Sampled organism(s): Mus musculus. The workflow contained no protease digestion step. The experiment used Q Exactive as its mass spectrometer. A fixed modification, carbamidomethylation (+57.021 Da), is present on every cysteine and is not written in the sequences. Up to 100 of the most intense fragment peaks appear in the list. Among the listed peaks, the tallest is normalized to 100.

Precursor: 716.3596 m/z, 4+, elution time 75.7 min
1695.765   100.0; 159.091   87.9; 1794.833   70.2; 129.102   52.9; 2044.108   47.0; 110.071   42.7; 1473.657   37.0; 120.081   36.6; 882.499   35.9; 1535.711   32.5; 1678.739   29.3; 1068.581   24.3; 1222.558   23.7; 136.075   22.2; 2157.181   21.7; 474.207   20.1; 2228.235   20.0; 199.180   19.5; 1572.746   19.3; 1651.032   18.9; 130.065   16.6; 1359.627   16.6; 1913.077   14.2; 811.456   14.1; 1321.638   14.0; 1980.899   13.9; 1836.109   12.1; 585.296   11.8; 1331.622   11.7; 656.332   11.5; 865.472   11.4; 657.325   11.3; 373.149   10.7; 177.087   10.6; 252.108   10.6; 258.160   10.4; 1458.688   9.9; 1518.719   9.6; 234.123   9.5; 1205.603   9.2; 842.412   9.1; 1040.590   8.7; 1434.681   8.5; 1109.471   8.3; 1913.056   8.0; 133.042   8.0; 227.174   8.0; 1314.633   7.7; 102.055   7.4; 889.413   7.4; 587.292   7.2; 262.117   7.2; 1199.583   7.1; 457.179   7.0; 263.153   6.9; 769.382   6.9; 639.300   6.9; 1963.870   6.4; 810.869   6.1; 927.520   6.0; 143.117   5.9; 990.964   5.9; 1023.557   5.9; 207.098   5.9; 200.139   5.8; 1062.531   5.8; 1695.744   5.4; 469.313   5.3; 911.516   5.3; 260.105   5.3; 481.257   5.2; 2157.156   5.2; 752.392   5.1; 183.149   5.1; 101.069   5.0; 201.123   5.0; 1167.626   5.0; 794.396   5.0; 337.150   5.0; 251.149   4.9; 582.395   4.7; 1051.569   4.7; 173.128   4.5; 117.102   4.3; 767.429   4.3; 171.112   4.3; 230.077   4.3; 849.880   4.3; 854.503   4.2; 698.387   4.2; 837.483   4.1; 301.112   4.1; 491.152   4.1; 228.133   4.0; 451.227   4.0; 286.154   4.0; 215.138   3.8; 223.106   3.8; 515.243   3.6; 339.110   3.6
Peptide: LLKNINDAWVCTNDMFRLALHNFG
Confidence: 99%
Modified residues: only the fixed ones
Precursor mass error: -0.4 ppm
Bonds covered: 13 of 23
Precursor neutral mass: 2861.409 Da
Residues whose order the peaks leave open: K3-N4, N6-D7, C11-T12, N13-F16, R17-A19, F23-G24
Peaks accounted for: {"223.11": "y2", "337.15": "y3", "474.21": "y4", "587.29": "y5", "927.52": "y8", "1434.68": "y12", "1695.77": "y14", "1794.83": "y15", "1980.90": "y16", "990.96": "y16++", "227.17": "b2", "469.31": "b4", "582.40": "b5", "811.46": "b7", "882.50": "b8", "1068.58": "b9", "457.18": "y4-NH3", "1518.72": "y13-NH3", "1678.74": "y14-NH3", "889.41": "y15-NH3++", "1963.87": "y16-NH3", "865.47": "b8-NH3", "199.18": "a2", "854.50": "a8", "1040.59": "a9", "200.14": "int NI-CO", "228.13": "int NI", "230.08": "int ND", "234.12": "int NF-CO", "251.15": "int LH", "252.11": "int HN", "258.16": "int WV-CO", "260.11": "int VC", "262.12": "int NF", "286.15": "int WV", "301.11": "int NDA", "373.15": "int DAW", "491.15": "int CTND", "110.07": "imm(H)", "120.08": "imm(F)", "133.04": "imm(C(cam))", "159.09": "imm(W)"}